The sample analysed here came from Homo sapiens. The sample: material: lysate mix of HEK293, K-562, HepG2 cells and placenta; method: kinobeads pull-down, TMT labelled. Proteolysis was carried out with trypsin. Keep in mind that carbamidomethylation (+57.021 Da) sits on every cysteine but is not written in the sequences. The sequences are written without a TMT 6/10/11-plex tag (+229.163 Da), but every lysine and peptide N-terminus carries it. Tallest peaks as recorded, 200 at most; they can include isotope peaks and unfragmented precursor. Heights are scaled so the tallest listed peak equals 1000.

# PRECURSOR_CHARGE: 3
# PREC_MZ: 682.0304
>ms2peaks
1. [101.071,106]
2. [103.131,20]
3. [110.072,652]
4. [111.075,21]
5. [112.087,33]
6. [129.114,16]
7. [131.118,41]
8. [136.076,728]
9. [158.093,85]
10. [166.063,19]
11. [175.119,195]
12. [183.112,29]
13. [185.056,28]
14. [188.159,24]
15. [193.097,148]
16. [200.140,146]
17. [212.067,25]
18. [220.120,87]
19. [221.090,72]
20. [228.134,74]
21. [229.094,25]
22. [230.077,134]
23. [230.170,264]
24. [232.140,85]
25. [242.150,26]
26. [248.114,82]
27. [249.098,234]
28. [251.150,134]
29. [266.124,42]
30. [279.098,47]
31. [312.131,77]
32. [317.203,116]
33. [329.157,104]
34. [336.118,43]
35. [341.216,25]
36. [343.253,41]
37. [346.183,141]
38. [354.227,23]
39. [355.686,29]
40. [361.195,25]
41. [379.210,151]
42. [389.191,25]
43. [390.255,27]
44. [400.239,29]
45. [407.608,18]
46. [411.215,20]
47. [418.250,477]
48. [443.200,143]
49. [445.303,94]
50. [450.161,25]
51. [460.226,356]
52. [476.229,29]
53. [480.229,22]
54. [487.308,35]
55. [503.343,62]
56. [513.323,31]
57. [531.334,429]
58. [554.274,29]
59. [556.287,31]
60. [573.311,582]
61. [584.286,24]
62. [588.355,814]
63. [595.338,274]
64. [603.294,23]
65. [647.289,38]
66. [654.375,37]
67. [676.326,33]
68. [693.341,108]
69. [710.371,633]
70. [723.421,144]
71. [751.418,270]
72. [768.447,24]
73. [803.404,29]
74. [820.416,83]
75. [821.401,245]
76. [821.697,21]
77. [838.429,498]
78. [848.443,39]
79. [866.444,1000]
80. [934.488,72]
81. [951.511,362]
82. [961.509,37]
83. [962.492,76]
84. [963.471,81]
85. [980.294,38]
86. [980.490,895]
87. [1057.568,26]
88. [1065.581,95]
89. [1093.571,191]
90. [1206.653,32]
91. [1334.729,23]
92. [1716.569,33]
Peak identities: 175.119 (y(1)+), 232.140 (y(2)+), 346.183 (y(3)+), 460.226 (y(4)+), 573.311 (y(5)+), 710.371 (y(6)+), 355.686 (y(6)++), 838.429 (y(7)+), 951.511 (y(8)+), 317.203 (b(1)+), 418.250 (b(2)+), 531.334 (b(3)+), 588.355 (b(4)+), 751.418 (b(5)+), 866.444 (b(6)+), 980.490 (b(7)+), 1093.571 (b(8)+), 1206.653 (b(9)+), 158.093 (y(1)-NH3+), 329.157 (y(3)-NH3+), 443.200 (y(4)-NH3+), 556.287 (y(5)-NH3+), 693.341 (y(6)-NH3+), 821.401 (y(7)-NH3+), 934.488 (y(8)-NH3+), 400.239 (b(2)-H2O+), 513.323 (b(3)-H2O+), 963.471 (b(7)-NH3+), 390.255 (a(2)+), 503.343 (a(3)+), 723.421 (a(5)+), 1065.581 (a(8)+), 193.097 (internal GY-CO), 200.140 (internal NI-CO), 221.090 (internal GY), 228.134 (internal NI), 229.094 (internal NN), 230.077 (internal DN), 242.150 (internal IQ), 251.150 (internal HL), 266.124 (internal QH), 279.098 (internal YD), 336.118 (internal GYD), 341.216 (internal NII), 379.210 (internal IQH), 450.161 (internal GYDN), 101.071 (immonium Q), 110.072 (immonium H), 112.087 (immonium R-NH3), 129.114 (immonium R), 136.076 (immonium Y), 230.170 (whole tag), 111.075 (immonium H isotope)
Proposed peptide: STIGYDNIIQHLNNGR (almost certain, 99%)
Chemical formula: C85[13C]4H143N26[15N]O28
Calculated monoisotopic mass: 2043.0700 Da
Cleavages seen: 15 of 15
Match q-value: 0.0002
Protein: Proline-serine-threonine phosphatase-interacting protein 2 (PSTPIP2, Q9H939)
Location: 17-32
Species: Homo sapiens
Specificity: one end was not made by the enzyme